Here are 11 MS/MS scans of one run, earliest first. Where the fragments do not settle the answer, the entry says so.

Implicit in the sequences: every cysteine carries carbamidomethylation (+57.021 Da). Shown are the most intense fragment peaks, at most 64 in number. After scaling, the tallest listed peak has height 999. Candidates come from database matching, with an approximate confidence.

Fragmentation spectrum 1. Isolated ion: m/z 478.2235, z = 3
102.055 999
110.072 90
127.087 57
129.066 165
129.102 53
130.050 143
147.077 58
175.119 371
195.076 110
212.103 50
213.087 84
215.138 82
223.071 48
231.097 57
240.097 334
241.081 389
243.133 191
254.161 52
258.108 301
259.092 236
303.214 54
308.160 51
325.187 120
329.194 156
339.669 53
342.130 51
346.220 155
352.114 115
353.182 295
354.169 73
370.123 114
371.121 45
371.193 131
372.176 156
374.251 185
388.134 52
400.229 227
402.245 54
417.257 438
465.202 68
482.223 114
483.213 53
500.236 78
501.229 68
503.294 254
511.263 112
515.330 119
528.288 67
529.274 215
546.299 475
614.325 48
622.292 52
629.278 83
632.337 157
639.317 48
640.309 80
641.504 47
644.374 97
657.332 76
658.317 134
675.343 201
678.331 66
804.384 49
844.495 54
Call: EQLEEEEEAK(carb)R
Posterior probability: 90%
Protein: Myosin-9 (MYH9, Q258K2)
Order taken from the database: E1-Q2
Labelled peaks: [(102.055, "a1+"), (175.119, "y1+"), (215.138, "int LE-CO"), (231.097, "int EE-CO"), (240.097, "b2-H2O+"), (241.081, "b2-NH3+"), (243.133, "int LE"), (258.108, "b2+"), (259.092, "int EE"), (329.194, "y2-NH3+"), (346.220, "y2+"), (353.182, "b3-H2O+"), (354.169, "b3-NH3+"), (370.123, "int EEE-H2O"), (371.193, "b3+"), (372.176, "int LEE"), (388.134, "int EEE"), (400.229, "y3-NH3+"), (417.257, "y3+"), (482.223, "b4-H2O+"), (483.213, "b4-NH3+"), (500.236, "b4+"), (501.229, "int EEAK(carb)"), (528.288, "y4-H2O+"), (529.274, "y4-NH3+"), (546.299, "y4+"), (629.278, "b5+"), (657.332, "y5-H2O+"), (658.317, "y5-NH3+"), (675.343, "y5+"), (804.384, "y6+")]

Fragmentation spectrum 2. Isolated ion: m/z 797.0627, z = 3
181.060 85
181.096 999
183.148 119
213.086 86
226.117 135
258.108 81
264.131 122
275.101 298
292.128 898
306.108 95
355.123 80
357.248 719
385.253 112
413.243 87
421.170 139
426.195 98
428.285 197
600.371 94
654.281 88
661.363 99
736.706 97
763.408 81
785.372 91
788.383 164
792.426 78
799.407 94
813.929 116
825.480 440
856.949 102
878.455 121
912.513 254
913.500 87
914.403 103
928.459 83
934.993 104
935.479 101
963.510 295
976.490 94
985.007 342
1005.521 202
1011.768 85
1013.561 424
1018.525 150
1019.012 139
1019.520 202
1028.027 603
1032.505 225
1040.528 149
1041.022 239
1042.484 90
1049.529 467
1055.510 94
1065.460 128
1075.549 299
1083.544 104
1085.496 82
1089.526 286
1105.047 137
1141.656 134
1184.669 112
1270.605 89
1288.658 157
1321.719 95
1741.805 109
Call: YQEGGVESAFHK(carb)TSPGATAAPIK
Posterior probability: 85%
Order taken from the database: Y1-Q2, G4-V6, S8-F10, P15-A17, T18-A19, P21-K23
Labelled peaks: [(226.117, "int PGA"), (258.108, "int QE"), (264.131, "a2+"), (275.101, "b2-NH3+"), (292.128, "b2+"), (357.248, "y3+"), (413.243, "y9++"), (421.170, "b3+"), (428.285, "y4+"), (600.371, "y6+"), (661.363, "y13++"), (813.929, "y16++"), (825.480, "y9+"), (878.455, "y17++"), (912.513, "y10+"), (976.490, "y20-NH3++"), (985.007, "y20++"), (1013.561, "y11+"), (1040.528, "y21-H2O++"), (1041.022, "y21-NH3++"), (1049.529, "y21++"), (1105.047, "y22-NH3++"), (1184.669, "y12+"), (1321.719, "y13+")]

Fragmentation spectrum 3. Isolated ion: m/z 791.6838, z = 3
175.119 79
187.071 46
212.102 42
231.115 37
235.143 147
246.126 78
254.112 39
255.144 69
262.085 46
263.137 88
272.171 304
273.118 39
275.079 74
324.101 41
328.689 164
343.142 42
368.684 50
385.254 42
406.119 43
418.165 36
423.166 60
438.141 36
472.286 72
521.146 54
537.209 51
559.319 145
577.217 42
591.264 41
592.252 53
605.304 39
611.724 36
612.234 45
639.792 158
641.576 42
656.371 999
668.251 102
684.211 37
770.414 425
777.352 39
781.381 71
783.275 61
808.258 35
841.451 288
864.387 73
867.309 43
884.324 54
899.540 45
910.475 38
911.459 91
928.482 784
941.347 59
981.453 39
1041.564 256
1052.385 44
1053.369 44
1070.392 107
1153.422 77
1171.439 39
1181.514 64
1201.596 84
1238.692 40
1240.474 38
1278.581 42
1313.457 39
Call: VYCNMDTGETCISANPSSIPR selected as M+1
Posterior probability: 99%
Protein: Collagen type V alpha 2 chain (COL5A2, A0A8C0N620)
Order taken from the database: V1-Y2
Labelled peaks: [(175.119, "y1+"), (187.071, "int GE"), (212.102, "int NP"), (235.143, "a2+"), (255.144, "y2-NH3+"), (262.085, "int TC"), (263.137, "b2+"), (272.171, "y2+"), (273.118, "int SAN"), (275.079, "int CN"), (324.101, "int YC"), (328.689, "y6++"), (385.254, "y3+"), (406.119, "int CNM"), (423.166, "b3+"), (438.141, "int YCN"), (472.286, "y4+"), (521.146, "int CNMD"), (537.209, "b4+"), (559.319, "y5+"), (656.371, "y6+"), (668.251, "b5+"), (770.414, "y7+"), (783.275, "b6+"), (841.451, "y8+"), (884.324, "b7+"), (910.475, "y9-H2O+"), (911.459, "y9-NH3+"), (928.482, "y9+"), (941.347, "b8+"), (1041.564, "y10+"), (1052.385, "b9-H2O+"), (1053.369, "b9-NH3+"), (1070.392, "b9+"), (1153.422, "b10-H2O+"), (1171.439, "b10+"), (1201.596, "y11+"), (1313.457, "b11-H2O+")]

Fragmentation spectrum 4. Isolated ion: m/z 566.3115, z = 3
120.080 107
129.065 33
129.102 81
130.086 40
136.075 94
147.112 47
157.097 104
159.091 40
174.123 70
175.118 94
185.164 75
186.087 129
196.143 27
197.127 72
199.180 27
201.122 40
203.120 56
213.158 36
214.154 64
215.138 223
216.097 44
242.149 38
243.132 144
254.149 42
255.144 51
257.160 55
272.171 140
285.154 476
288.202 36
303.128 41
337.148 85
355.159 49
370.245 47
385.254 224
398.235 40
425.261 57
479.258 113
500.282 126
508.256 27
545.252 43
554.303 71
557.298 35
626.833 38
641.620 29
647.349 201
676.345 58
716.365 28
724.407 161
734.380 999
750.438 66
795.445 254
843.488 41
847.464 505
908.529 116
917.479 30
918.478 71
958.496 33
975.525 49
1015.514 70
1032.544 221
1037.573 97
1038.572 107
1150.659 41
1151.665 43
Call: LESSQLEIAGLEHLR selected as M+2
Posterior probability: 99%
Order taken from the database: L1-E2, S3-Q5, G10-L11
Labelled peaks: [(175.118, "y1+"), (215.138, "a2+"), (242.149, "int IAG"), (243.132, "b2+"), (288.202, "y2+"), (303.128, "int SSQ"), (425.261, "y3+"), (545.252, "b5+"), (554.303, "y4+"), (724.407, "y6+"), (795.445, "y7+"), (908.529, "y8+"), (1037.573, "y9+"), (1038.572, "y9+ iso1"), (1150.659, "y10+"), (1151.665, "y10+ iso1")]

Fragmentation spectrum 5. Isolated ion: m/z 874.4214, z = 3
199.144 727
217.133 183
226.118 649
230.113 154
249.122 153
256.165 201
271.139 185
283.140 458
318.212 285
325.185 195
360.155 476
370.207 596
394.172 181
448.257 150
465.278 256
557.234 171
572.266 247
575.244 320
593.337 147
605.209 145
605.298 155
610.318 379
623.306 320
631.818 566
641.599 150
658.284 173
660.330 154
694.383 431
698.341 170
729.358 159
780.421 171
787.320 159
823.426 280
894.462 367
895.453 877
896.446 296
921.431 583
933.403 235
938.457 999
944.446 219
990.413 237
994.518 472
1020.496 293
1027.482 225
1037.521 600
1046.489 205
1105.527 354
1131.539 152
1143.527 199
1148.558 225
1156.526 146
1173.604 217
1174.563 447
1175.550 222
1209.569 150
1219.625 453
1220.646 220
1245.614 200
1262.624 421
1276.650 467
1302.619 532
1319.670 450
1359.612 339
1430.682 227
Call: VVGNPFDSQTEQGPQVDETQFK(carb)K
Posterior probability: 90%
Order taken from the database: P5-D7, S8-Q9, T10-Q12, P14-Q15, K22-K23
Labelled peaks: [(199.144, "b2+"), (226.118, "int PQ"), (230.113, "int QT"), (256.165, "b3+"), (271.139, "int VGN"), (283.140, "int QGP"), (318.212, "y2+"), (325.185, "int PQV"), (360.155, "int PFD"), (370.207, "b4+"), (448.257, "y3-NH3+"), (465.278, "y3+"), (575.244, "int PFDSQ"), (593.337, "y4+"), (623.306, "y10-NH3++"), (631.818, "y10++"), (660.330, "y11++"), (694.383, "y5+"), (729.358, "b7+"), (823.426, "y6+"), (921.431, "y7-NH3+"), (938.457, "y7+"), (944.446, "b9+"), (1020.496, "y8-NH3+"), (1027.482, "b10-H2O+"), (1037.521, "y8+"), (1148.558, "y9-NH3+"), (1156.526, "b11-H2O+"), (1245.614, "y10-NH3+"), (1262.624, "y10+"), (1319.670, "y11+"), (1359.612, "b13+"), (1430.682, "y12-NH3+")]

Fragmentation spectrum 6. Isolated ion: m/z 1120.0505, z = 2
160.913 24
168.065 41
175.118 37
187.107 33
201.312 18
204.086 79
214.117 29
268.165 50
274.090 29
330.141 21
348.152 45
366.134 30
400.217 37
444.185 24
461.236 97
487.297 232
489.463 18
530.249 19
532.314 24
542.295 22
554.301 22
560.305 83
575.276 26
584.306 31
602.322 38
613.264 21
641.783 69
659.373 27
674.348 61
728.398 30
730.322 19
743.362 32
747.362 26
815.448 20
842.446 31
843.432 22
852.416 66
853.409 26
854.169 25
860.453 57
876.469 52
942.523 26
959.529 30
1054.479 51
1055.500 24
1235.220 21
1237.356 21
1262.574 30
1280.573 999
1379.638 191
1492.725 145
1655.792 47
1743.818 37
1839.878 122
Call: VSVNPSYLVPESDYSN(deam)NVVR
Posterior probability: 95%
Protein: Lysyl oxidase homolog (LOX, A0A8C0Q980)
Order taken from the database: V1-S2, V3-N4, P5-S6, P10-E11, S12-D13, Y14-S15, N17-V19
Labelled peaks: [(175.118, "y1+"), (187.107, "b2+"), (214.117, "int VN"), (268.165, "b3-H2O+"), (348.152, "int PSY"), (400.217, "b4+"), (461.236, "int PSYL"), (487.297, "y4+"), (560.305, "int PSYLV"), (584.306, "b6+"), (602.322, "y5+"), (747.362, "b7+"), (842.446, "b8-H2O+"), (843.432, "b8-NH3+"), (852.416, "y7+"), (860.453, "b8+"), (959.529, "b9+"), (1054.479, "y9+"), (1262.574, "y11-H2O+"), (1280.573, "y11+"), (1379.638, "y12+"), (1492.725, "y13+"), (1655.792, "y14+"), (1839.878, "y16+")]

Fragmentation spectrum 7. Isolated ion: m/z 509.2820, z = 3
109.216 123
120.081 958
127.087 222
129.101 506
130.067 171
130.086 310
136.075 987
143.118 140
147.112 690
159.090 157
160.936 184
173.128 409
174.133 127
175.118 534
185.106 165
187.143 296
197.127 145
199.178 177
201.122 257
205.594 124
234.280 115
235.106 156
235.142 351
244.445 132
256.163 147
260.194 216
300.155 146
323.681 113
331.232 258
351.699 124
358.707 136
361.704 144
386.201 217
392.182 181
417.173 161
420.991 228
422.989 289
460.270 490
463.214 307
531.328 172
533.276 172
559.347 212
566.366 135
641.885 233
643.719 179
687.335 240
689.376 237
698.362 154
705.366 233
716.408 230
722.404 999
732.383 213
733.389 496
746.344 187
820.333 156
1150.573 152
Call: VK(carb)DFATVYVEAIK
Posterior probability: 50%
Not ruled out: (carb)-VKDFATVYVEAIK - 40%
Positional isomers that this scan does not fully resolve.
Protein: Apolipoprotein A-I (APOA1, P15497)
Labelled peaks for the leading candidate: [(120.081, "F immonium"), (127.087, "b2-H2O++"), (129.101, "y1-H2O+"), (130.086, "y1-NH3+"), (136.075, "Y immonium"), (147.112, "y1+"), (173.128, "int TV-CO"), (174.133, "int TV-CO iso1"), (201.122, "int TV"), (260.194, "y2+"), (300.155, "int VEA"), (331.232, "y3+"), (361.704, "y6++"), (386.201, "b3+"), (392.182, "int YVE"), (460.270, "y4+"), (463.214, "int YVEA"), (533.276, "b4+"), (559.347, "y5+"), (687.335, "b6-H2O+"), (705.366, "b6+"), (722.404, "y6+")]

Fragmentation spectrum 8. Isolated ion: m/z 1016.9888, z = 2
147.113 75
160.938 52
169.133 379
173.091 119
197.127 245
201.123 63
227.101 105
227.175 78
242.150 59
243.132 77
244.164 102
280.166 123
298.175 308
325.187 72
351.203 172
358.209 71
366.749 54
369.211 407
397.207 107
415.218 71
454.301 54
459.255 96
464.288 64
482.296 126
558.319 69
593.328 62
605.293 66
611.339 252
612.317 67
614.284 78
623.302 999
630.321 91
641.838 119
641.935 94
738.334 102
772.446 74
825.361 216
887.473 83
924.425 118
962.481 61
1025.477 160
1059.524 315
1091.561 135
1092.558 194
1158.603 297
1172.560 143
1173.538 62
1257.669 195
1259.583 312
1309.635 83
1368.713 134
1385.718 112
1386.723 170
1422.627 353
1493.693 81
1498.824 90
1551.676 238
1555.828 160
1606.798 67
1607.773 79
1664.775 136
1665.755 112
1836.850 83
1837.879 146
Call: PVTALEYSFTVSDPESYK
Posterior probability: 99%
Order taken from the database: P1-V2, P14-E15, S16-Y17
Labelled peaks: [(147.113, "y1+"), (169.133, "a2+"), (173.091, "int TA"), (197.127, "b2+"), (201.123, "int VT"), (227.101, "int PE"), (243.132, "int LE"), (280.166, "b3-H2O+"), (298.175, "b3+"), (351.203, "b4-H2O+"), (369.211, "b4+"), (397.207, "y3+"), (415.218, "int TALE"), (454.301, "a5+"), (464.288, "b5-H2O+"), (482.296, "b5+"), (593.328, "b6-H2O+"), (605.293, "y5-H2O+"), (611.339, "b6+"), (623.302, "y5+"), (738.334, "y6+"), (825.361, "y7+"), (924.425, "y8+"), (1025.477, "y9+"), (1172.560, "y10+"), (1259.583, "y11+"), (1422.627, "y12+"), (1551.676, "y13+"), (1664.775, "y14+"), (1836.850, "y16+")]

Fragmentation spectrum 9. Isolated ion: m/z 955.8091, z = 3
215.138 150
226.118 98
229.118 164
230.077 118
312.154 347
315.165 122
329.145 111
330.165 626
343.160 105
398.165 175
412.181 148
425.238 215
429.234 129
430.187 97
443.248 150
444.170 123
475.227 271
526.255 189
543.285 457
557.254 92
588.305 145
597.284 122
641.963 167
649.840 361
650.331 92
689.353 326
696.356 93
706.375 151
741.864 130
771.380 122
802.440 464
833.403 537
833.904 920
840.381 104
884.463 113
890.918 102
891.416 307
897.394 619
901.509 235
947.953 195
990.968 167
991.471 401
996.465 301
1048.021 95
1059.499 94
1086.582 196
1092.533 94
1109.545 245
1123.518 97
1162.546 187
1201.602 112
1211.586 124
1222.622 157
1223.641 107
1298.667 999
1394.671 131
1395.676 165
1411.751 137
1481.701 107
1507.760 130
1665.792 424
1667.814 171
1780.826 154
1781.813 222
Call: LDTLVDNLSIDPSSGDILVGCHPNGQK selected as M+1
Posterior probability: 99%
Protein: Serum paraoxonase/arylesterase 2 (PON2, P54832)
Order taken from the database: L1-D2, V5-N7, S9-I10, P12-S13, G15-D16, C21-H22, P23-K27
Labelled peaks: [(215.138, "int TL"), (229.118, "b2+"), (230.077, "int DN"), (312.154, "b3-H2O+"), (315.165, "y3-NH3+"), (329.145, "int VDN"), (330.165, "b3+"), (343.160, "int DNL"), (412.181, "y7-NH3++"), (425.238, "b4-H2O+"), (429.234, "int DTLV"), (430.187, "int DNLS"), (443.248, "b4+"), (444.170, "int PSSGD"), (526.255, "y5-NH3+"), (543.285, "y5+"), (557.254, "int PSSGDI"), (771.380, "b7+"), (833.403, "y16++"), (833.904, "y16++ iso1"), (840.381, "y7+"), (884.463, "b8+"), (890.918, "y17++"), (891.416, "y17++ iso1"), (897.394, "y8+"), (990.968, "y19++"), (991.471, "y19++ iso1"), (996.465, "y9+"), (1092.533, "y10-NH3+"), (1109.545, "y10+"), (1211.586, "y23++"), (1222.622, "y11+"), (1394.671, "y13+"), (1395.676, "y13+ iso1"), (1481.701, "y14+"), (1665.792, "y16+"), (1780.826, "y17+")]

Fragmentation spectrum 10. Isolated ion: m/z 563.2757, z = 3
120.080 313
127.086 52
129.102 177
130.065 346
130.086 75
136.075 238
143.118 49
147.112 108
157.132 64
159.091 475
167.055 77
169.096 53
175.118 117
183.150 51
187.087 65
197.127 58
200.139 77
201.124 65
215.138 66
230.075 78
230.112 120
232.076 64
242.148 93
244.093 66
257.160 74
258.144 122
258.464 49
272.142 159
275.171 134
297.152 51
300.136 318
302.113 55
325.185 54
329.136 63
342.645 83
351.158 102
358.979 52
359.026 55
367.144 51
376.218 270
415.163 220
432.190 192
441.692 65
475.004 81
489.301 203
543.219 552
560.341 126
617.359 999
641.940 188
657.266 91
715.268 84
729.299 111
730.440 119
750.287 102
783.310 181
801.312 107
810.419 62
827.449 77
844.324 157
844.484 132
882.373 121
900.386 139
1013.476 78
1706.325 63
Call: (+26)-ICDQWDNLGALTQK
Posterior probability: 90%
Protein: F-actin cross-linking protein (ACTN1, A0A8I3RT50)
Order taken from the database: I1-C2
Labelled peaks: [(129.102, "y1-H2O+"), (130.086, "y1-NH3+"), (147.112, "y1+"), (159.091, "W immonium"), (197.127, "int LT-H2O"), (215.138, "int LT"), (230.075, "int DN"), (230.112, "int TQ"), (242.148, "int LGA"), (244.093, "int DQ"), (257.160, "y2-H2O+"), (258.144, "y2-NH3+"), (272.142, "a2+"), (275.171, "y2+"), (300.136, "b2+"), (302.113, "int WD"), (376.218, "y3+"), (415.163, "b3+"), (489.301, "y4+"), (543.219, "b4+"), (560.341, "y5+"), (617.359, "y6+"), (729.299, "b5+"), (730.440, "y7+"), (827.449, "y8-NH3+"), (844.324, "b6+"), (844.484, "y8+")]

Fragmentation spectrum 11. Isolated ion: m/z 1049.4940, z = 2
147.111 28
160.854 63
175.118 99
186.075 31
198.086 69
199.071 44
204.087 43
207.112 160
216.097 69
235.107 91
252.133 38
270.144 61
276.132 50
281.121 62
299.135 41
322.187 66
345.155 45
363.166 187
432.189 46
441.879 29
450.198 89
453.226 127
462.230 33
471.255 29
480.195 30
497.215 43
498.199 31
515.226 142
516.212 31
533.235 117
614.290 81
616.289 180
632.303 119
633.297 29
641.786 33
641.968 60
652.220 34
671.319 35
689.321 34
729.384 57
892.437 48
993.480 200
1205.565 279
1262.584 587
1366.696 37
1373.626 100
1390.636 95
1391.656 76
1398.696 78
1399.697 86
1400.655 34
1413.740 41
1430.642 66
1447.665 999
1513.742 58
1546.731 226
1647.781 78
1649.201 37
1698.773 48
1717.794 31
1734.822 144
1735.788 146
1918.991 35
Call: SFQSTVGQGPDTYIYMFR selected as M+1
Posterior probability: 99%
Order taken from the database: S1-F2, G9-D11, Y13-I14
Labelled peaks: [(175.118, "y1+"), (198.086, "int QS-H2O"), (207.112, "a2+"), (216.097, "int QS"), (235.107, "b2+"), (276.132, "int FQ"), (322.187, "y2+"), (345.155, "b3-H2O+"), (363.166, "b3+"), (432.189, "b4-H2O+"), (450.198, "b4+"), (453.226, "y3+"), (533.235, "b5-H2O+"), (616.289, "y4+"), (632.303, "b6-H2O+"), (689.321, "b7-H2O+"), (892.437, "y6+"), (993.480, "y7+"), (1262.584, "y10+"), (1373.626, "y11-NH3+"), (1390.636, "y11+"), (1430.642, "y12-NH3+"), (1447.665, "y12+"), (1546.731, "y13+"), (1647.781, "y14+"), (1717.794, "y15-NH3+"), (1734.822, "y15+")]

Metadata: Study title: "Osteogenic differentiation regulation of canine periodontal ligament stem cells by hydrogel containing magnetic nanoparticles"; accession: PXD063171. Sampled organism(s): Canis lupus lupus. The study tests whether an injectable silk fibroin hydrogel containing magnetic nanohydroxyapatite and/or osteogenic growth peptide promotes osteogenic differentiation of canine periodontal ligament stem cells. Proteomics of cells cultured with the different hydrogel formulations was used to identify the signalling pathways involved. Recorded for this sample: material: periodontal ligament stem cells. enzyme=trypsin. Mass spectrometer: Q Exactive.